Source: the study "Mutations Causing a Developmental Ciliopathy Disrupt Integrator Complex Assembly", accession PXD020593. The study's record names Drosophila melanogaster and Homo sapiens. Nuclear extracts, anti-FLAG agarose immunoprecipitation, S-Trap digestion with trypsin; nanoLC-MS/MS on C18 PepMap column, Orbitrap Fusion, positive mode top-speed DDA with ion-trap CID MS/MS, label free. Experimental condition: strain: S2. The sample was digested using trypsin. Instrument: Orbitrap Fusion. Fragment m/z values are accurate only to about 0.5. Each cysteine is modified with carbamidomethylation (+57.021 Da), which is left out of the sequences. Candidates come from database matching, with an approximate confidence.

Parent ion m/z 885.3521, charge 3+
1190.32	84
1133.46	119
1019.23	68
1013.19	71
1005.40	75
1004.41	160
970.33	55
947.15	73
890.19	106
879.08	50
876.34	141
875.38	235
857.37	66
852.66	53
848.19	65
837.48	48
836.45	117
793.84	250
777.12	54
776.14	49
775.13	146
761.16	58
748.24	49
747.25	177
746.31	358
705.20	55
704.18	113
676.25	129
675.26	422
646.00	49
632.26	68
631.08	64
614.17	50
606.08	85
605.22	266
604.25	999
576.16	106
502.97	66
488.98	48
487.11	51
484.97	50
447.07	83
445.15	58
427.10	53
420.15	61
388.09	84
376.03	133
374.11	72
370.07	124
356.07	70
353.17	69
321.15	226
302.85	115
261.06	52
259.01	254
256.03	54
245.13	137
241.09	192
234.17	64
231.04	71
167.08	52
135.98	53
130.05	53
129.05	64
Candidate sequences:
1. MEDAEQADEEDEEEEEAAPSVSSK	almost certain
Chemical formula: C104H160N26O53S | Calculated monoisotopic mass: 2653.0345 Da | Mass error: -0.0 ppm | Share of listed intensity explained: 60% | Backbone bonds with an ion: 16 of 23 | Protein's organism: Drosophila melanogaster | Observed mass: 2653.034 Da
What each peak is: 234.17 is y2; 321.15 is y3; 420.15 is y4; 604.25 is y6; 302.85 is y6++; 675.26 is y7; 746.31 is y8; 875.38 is y9; 1004.41 is y10; 1133.46 is y11; 261.06 is b2; 376.03 is b3; 447.07 is b4; 576.16 is b5; 704.18 is b6; 775.13 is b7; 388.09 is b7++; 1019.23 is b9; 761.16 is b13++; 129.05 is y1-H2O; 857.37 is y9-H2O; 890.19 is b8 or b15++; 605.22 is y6 M+1; 676.25 is y7 M+1; 705.20 is b6 M+1; 776.14 is b7 M+1; 876.34 is y9 M+1; 1005.40 is y10 M+1